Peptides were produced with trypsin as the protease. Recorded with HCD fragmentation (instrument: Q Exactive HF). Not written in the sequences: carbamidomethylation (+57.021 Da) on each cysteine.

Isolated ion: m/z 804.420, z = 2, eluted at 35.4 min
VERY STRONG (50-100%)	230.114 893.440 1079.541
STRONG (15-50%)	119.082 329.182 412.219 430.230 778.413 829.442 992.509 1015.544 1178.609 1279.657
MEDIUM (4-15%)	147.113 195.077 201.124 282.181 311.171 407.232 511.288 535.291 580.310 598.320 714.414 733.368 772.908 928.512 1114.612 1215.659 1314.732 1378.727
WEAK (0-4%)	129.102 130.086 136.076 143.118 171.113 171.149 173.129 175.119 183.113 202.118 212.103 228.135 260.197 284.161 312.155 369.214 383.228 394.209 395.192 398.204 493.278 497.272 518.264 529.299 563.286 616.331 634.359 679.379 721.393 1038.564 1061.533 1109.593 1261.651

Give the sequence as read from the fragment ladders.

With m/z 804.420 and charge 2+, the precursor has a neutral mass of 1606.825 Da.

y series, C-terminal end first, starting from the mass of water plus a proton (19.018):
y1 147.113: +128.095 = K
y2 260.197: +113.084 = L/I
y3 407.232: +147.035 = M(+15.99)
y4 535.291: +128.059 = Q
y5 634.359: +99.068 = V
y6 721.393: +87.034 = S
y7 778.413: +57.020 = G
y8 893.440: +115.027 = perhaps D
y9 992.509: +99.069 = V
y10 1079.541: +87.032 = S
y11 1178.609: +99.068 = V
y12 1279.657: +101.048 = T
y13 1378.727: +99.070 = V
Beyond the last y ion, up to the whole peptide (MH+): 229.11 = a gap that could be Q + T

b-ion ladder, read starting at the N-terminus, from a single proton (1.007):
b2 230.114: +229.107 = a gap that could be Q + T
b3 329.182: +99.068 = V
b4 430.230: +101.048 = T
b5 529.299: +99.069 = V
b6 616.331: +87.032 = S

Reading, N- to C-terminus: <gap 229.107>VTVSV<gap 115.027>GSVQM(+15.99)LK (unresolved stretches are given as masses). Mass does not tell L from I, so L stands for either.

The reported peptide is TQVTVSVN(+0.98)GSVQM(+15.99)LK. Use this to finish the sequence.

- TQ: calculated 229.106, observed 229.107
- N(+0.98): calculated 115.027, observed 115.027
Peptide mass: 1606.824 Da (calculated).

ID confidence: 99%
Assigned peaks:
* 147.11 = y1
* 260.20 = y2
* 407.23 = y3
* 535.29 = y4
* 634.36 = y5
* 721.39 = y6
* 778.41 = y7
* 893.44 = y8
* 992.51 = y9
* 1079.54 = y10
* 1178.61 = y11
* 1279.66 = y12
* 1378.73 = y13
* 230.11 = b2
* 329.18 = b3
* 430.23 = b4
* 529.30 = b5
* 616.33 = b6
* 129.10 = y1-H2O
* 130.09 = y1-NH3
* 518.26 = y4-NH3
* 714.41 = y7-CH4SO
* 829.44 = y8-CH4SO
* 928.51 = y9-CH4SO
* 1015.54 = y10-CH4SO
* 1061.53 = y10-H2O
* 1114.61 = y11-CH4SO
* 1215.66 = y12-CH4SO
* 1261.65 = y12-H2O
* 1314.73 = y13-CH4SO
* 212.10 = b2-H2O
* 311.17 = b3-H2O
* 312.16 = b3-NH3
* 412.22 = b4-H2O
* 511.29 = b5-H2O
* 598.32 = b6-H2O
* 202.12 = a2
* 173.13 = internal VT-CO
* 183.11 = internal VT-H2O
* 201.12 = internal VT
* 228.14 = internal QV